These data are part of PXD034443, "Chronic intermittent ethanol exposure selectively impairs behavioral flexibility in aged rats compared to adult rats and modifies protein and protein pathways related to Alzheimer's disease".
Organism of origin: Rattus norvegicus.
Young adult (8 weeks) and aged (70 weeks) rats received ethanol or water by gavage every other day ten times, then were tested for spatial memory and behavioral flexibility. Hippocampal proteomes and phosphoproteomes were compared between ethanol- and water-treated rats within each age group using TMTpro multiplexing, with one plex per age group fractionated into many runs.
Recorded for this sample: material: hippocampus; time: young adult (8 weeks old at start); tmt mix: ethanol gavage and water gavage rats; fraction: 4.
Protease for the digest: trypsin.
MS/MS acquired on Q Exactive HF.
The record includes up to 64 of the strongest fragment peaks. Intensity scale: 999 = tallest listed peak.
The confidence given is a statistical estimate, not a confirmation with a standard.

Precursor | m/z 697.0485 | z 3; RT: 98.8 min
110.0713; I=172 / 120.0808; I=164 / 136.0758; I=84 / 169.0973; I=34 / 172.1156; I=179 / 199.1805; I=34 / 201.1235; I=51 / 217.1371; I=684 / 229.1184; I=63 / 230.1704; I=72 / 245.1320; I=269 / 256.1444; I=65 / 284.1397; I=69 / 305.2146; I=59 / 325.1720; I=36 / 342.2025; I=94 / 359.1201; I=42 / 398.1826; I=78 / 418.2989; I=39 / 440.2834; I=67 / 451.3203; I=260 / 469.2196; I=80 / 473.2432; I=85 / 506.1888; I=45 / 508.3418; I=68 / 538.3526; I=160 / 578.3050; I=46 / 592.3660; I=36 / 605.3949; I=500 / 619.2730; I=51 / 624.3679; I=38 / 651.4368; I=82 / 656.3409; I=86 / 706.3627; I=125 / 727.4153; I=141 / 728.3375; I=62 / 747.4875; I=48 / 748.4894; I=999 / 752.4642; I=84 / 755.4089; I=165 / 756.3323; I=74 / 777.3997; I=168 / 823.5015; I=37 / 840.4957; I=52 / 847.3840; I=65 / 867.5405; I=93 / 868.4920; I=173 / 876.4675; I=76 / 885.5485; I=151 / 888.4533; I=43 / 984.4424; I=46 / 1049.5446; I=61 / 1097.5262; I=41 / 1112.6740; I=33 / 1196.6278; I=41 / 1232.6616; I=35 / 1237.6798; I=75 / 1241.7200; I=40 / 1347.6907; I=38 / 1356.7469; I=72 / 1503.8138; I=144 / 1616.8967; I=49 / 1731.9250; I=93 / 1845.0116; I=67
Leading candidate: MLLDIFDENLHPLSK(tmtpro)
Estimated probability: 99%
Also possible: -
Monoisotopic mass: 2088.1250 Da; Cleavages seen: 12 of 14; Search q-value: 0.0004; Residues whose order the peaks leave open: M1-L2, N9-L10
Identified fragments: [(748.4894, "y4"), (217.1371, "a2"), (245.1320, "b2"), (451.3203, "y1"), (110.0713, "immonium H"), (120.0808, "immonium F"), (538.3526, "y2"), (885.5485, "y5"), (1503.8138, "y10"), (342.2025, "internal LLD"), (867.5405, "y5-H2O"), (1731.9250, "y12"), (473.2432, "b4"), (651.4368, "y3"), (1356.7469, "y9"), (1845.0116, "y13"), (229.1184, "internal LD"), (305.2146, "whole tag"), (201.1235, "internal LS"), (1616.8967, "y11"), (506.1888, "internal FDEN"), (359.1201, "internal DEN"), (1241.7200, "y8"), (1112.6740, "y7")]